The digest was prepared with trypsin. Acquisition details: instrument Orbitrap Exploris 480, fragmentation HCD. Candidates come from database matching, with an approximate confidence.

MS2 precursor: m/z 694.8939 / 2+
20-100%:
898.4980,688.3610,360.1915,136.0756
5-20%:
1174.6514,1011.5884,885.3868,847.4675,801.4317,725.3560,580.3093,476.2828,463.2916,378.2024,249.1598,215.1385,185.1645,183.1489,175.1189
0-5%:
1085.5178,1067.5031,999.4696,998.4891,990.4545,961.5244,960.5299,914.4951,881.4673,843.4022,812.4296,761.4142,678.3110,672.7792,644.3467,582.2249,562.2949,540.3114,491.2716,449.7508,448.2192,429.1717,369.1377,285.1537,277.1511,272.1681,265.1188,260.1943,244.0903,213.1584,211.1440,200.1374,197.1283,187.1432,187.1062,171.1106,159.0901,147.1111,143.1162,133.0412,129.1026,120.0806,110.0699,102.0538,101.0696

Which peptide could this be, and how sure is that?
LTYLPIPDTTVR
Reliability: almost certain, 99%

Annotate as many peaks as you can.
y1 +R (175.1189), y4 +TTV (476.2828), y6 +PD (688.3610), y8 +PI (898.4980), y8^2 (449.7508), y9 +L (1011.5884), y10 +Y (1174.6514), b2 +LT (215.1385), b3 +Y (378.2024), y8-NH3 (881.4673), b2-H2O (197.1283), b3-H2O (360.1915), a2 (187.1432), internal LP-CO (183.1489), internal LP (211.1440), internal TY (265.1188), immonium Y (136.0756)

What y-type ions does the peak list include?
y1, y4, y6, y8, y9 and y10.

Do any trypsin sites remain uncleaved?
No.

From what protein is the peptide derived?
Solute-binding component of ABC transporter (RL4575, Q1MAI0, Rhizobium johnstonii), residues 212 to 223; it is shared, with other genes numbering 15.